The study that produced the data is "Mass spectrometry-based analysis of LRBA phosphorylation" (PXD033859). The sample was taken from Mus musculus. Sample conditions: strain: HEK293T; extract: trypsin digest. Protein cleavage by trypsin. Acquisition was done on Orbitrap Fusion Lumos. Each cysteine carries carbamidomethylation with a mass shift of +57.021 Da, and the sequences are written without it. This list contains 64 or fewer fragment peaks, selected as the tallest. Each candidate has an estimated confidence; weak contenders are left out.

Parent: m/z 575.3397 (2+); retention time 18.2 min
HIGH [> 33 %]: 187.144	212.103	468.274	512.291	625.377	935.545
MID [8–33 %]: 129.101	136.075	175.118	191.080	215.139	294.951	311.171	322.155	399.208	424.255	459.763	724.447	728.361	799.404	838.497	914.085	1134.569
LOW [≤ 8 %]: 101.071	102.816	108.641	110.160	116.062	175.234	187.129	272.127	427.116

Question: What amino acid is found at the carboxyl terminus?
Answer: Arginine (R)

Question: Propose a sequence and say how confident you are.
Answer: TIPNVIISHR
Confidence in the match: 99%

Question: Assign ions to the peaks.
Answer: 175.118 is y1 | 187.144 is a2 | 212.103 is int PN | 215.139 is b2 | 311.171 is int PNV | 399.208 is y3 | 424.255 is int IPNV | 459.763 is y8-NH3++ | 468.274 is y8++ | 512.291 is y4 | 625.377 is y5 | 724.447 is y6 | 838.497 is b8 | 935.545 is y8